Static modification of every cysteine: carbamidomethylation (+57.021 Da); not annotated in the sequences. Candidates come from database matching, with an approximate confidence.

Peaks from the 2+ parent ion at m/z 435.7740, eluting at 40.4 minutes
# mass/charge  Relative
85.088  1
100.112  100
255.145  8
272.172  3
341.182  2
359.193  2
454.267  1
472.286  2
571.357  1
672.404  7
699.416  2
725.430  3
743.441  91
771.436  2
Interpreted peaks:
mz,ion
272.172,y2 +PR
472.286,y4 +SI
571.357,y5 +V
255.145,y2-NH3
Candidate peptides:
1. VISVSIPR: high, 90%
Monoisotopic mass: 869.5335 Da
Backbone bonds with an ion: 3 of 7
From protein: Uncharacterized protein (KIW84_015811, A0A9D5BRT9)
Protein's organism: Pisum sativum
Measured neutral mass: 869.533 Da

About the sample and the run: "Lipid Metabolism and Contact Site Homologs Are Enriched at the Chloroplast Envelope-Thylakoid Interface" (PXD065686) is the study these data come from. The sample material stems from Lathyrus oleraceus. The sample: material: chloroplast membrane fraction; extract: sucrose gradient membrane fraction, in-gel tryptic digest. Enzymatic digestion was performed using trypsin. Acquisition was done on Orbitrap Eclipse.